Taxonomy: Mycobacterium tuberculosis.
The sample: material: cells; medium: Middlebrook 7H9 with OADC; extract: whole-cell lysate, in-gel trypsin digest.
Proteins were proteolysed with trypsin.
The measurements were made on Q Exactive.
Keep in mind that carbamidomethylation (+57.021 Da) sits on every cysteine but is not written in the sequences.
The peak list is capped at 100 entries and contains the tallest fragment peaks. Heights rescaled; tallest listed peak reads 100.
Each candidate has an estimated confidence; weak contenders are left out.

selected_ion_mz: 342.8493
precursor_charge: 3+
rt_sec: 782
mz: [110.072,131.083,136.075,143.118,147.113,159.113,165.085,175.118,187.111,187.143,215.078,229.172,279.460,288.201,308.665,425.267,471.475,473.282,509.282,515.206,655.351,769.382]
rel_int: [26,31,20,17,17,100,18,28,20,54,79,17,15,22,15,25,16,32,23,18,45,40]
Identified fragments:
- 655.351: y5
- 769.382: y6
- 131.083: a2
- 175.118: y1
- 110.072: imm. H
- 425.267: y3
- 288.201: y2
Proposed peptides:
1. ASVNTEHIR 99%
Mods: none
Matched intensity: 32%
Bond coverage: 5 of 8
Residues whose order the peaks leave open: A1-V3, T5-E6